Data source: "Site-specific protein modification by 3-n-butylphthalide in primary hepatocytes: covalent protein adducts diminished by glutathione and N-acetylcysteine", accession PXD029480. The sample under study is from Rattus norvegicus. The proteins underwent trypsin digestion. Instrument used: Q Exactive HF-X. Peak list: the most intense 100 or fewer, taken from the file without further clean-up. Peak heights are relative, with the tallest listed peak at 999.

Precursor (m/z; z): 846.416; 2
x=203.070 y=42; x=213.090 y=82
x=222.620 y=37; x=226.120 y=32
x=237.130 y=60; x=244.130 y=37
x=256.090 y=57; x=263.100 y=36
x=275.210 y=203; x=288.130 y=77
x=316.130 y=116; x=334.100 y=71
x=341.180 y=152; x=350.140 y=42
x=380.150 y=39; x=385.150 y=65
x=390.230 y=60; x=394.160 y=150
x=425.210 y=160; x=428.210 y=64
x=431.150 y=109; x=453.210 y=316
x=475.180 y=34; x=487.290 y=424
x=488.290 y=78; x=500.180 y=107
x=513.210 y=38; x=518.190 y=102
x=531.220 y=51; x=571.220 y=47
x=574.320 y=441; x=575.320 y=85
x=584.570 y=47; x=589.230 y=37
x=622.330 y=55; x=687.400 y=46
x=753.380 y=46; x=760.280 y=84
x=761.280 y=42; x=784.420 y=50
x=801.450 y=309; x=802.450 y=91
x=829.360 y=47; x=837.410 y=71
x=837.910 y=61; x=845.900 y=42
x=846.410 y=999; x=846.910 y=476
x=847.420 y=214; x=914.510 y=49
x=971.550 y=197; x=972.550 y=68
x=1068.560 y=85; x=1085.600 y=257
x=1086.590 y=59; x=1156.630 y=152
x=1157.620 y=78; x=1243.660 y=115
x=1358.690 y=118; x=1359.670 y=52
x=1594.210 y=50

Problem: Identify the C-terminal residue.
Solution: The residue is lysine (K).

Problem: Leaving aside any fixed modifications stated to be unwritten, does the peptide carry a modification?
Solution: No modification to report.

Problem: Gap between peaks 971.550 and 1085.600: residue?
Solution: The difference is 114.050, which corresponds to asparagine (N), residue mass 114.043.

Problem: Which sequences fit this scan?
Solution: EGFDSANGINISPDKK
Conf.: secure, 99%

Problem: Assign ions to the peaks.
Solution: int DK at 244.130, int FD at 263.100, y2 at 275.210, b3-H2O at 316.130, int PDK at 341.180, y3 at 390.230, int SPDK at 428.210, b4-H2O at 431.150, y4 at 487.290, y4 M+1 at 488.290, b5-H2O at 518.190, y5 at 574.320, y5 M+1 at 575.320, b6-H2O at 589.230, y12 2+ at 622.330, y6 at 687.400, y14 2+ at 753.380, b8-H2O at 760.280, b8-H2O M+1 at 761.280, y7-NH3 at 784.420, y7 at 801.450, y7 M+1 at 802.450, parent-H2O 2+ at 837.410, parent-H2O 2+ M+1 at 837.910, parent 2+ at 846.410, parent 2+ M+1 at 846.910, y9 at 971.550, y9 M+1 at 972.550, y10-NH3 at 1068.560, y10 at 1085.600, y11 at 1156.630, y12 at 1243.660, y13 at 1358.690